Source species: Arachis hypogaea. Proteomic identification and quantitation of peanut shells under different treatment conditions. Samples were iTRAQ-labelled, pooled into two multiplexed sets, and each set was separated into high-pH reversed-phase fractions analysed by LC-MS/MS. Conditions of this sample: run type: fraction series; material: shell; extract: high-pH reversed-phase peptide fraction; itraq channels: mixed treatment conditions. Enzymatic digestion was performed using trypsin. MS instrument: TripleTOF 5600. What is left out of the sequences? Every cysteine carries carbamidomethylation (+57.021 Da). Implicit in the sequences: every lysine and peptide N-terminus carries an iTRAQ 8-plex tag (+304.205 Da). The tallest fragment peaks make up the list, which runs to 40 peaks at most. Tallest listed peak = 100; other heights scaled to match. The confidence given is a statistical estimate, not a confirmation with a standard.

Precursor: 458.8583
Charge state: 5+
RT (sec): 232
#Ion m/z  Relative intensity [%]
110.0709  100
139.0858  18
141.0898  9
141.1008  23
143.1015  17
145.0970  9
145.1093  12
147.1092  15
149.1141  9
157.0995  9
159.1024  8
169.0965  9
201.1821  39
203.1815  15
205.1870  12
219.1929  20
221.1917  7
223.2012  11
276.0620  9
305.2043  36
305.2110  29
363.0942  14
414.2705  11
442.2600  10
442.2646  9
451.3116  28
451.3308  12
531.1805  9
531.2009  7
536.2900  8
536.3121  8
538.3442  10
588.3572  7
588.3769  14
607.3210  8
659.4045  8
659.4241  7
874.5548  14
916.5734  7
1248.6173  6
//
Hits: {"HKPASCDVQAHK": 0.90}
Modifications: only the fixed ones
Mass error: -10.0 ppm
Bond coverage: 6 of 11
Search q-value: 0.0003
Protein match: peptidylprolyl isomerase (Ahy_A04g019837, A0A445DGQ0)
Residues: 35-46
Organism: Arachis hypogaea
Neutral mass: 2289.255 Da
Explained peaks: 110.0709 immonium H | 305.2110 tag ion | 363.0942 int(SCD) | 414.2705 a1 | 442.2646 b1 | 451.3116 y1 | 531.1805 int(PASCD) | 588.3769 y2 | 659.4045 y3 | 874.5548 b2 | 1248.6173 y8